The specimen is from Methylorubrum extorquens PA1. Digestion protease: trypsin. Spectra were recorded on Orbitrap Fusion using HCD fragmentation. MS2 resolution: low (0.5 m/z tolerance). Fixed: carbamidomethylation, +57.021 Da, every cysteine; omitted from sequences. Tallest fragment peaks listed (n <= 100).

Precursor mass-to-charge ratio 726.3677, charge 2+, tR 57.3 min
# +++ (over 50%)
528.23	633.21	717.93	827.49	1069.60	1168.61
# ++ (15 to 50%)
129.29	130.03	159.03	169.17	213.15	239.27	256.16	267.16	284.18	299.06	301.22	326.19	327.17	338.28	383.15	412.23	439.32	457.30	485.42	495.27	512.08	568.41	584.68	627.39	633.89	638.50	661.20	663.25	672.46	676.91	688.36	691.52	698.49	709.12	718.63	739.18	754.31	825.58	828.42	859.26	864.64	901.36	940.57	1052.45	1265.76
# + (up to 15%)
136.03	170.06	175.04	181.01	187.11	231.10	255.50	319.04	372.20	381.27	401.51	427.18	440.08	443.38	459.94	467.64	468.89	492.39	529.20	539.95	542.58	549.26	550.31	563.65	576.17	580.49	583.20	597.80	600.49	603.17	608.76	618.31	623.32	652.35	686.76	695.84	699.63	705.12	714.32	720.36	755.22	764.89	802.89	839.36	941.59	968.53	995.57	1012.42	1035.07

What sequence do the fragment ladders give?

For the precursor at m/z 726.3677 in charge state 2+, the neutral mass is 1450.721 Da.

y ions, from the C-terminus, starting at water plus a proton (19.018):
y1 175.04: +156.02 = R
y3 427.18: +252.14 = a gap that could be D + H
y4 528.23: +101.05 = T
y5 627.39: +99.16 = V
y6 698.49: +71.10 = A
y7 827.49: +129.00 = E
y8 940.57: +113.08 = L/I
y9 1069.60: +129.03 = E
y10 1168.61: +99.01 = V
y11 1265.76: +97.15 = P
Gap from the last y ion to MH+: 185.97 = W

b series, N-terminal residue first, counted from a proton (1.007):
b2 284.18: +283.17 = a gap that could be P + W
b3 383.15: +98.97 = V
b 754.31: +371.16 = a gap, not read here
b 825.58: +71.27 = A

What the steps support is WPVELEAVT<252.14>R; they leave the rest open. L stands for leucine or isoleucine, which have the same mass.

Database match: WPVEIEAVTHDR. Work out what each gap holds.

HD weighs 252.086, for the gap of 252.14.
Total: 1450.720 Da calculated, 1450.721 Da from the precursor.

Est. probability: 0.99
Marked peaks:
y1: 175.04
a2: 256.16
b2: 284.18
b3: 383.15
y3: 427.18
y4: 528.23
y4 isotope: 529.20
y5: 627.39
y11^2+: 633.21
y6: 698.49
y6 isotope: 699.63
b6: 754.31
b7: 825.58
y7: 827.49
y7 isotope: 828.42
y8: 940.57
y8 isotope: 941.59
y9: 1069.60
y10: 1168.61
y11: 1265.76